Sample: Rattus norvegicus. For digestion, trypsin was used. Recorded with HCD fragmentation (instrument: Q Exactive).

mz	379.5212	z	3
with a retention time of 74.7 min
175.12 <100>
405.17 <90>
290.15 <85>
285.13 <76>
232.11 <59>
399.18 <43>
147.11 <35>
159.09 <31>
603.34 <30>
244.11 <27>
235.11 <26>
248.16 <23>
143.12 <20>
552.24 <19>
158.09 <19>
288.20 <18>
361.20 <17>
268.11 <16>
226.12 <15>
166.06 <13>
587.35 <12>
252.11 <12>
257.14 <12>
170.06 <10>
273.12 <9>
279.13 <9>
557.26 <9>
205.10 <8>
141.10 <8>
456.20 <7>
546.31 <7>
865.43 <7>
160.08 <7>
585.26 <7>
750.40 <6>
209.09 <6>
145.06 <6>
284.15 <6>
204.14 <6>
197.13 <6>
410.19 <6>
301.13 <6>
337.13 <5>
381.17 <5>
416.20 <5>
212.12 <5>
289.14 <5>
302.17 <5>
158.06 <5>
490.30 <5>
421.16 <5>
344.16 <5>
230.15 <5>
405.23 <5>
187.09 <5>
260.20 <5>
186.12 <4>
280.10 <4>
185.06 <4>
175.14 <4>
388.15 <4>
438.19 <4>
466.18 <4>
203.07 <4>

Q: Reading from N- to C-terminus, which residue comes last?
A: That is arginine (R).

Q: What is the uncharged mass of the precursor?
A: Take the m/z, subtract 1.00728, multiply what remains by 3, and you get 1135.542 Da.

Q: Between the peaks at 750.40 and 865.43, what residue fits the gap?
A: Delta = 115.03; match: aspartate (D) (residue mass 115.03).

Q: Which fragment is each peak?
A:
175.12 → y1
361.20 → y2
546.31 → y3
603.34 → y4
302.17 → y4++
750.40 → y5
865.43 → y6
158.09 → y1-NH3
145.06 → a2
159.09 → immonium W

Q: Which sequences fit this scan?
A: DGVDFGK(cam)WR (prob. 90%)

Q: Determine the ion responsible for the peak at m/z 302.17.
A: m/z 302.17 is y4++: the last 4 residues (GKWR), charge 2+.

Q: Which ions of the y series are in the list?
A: y1, y2, y3, y4, y5 and y6.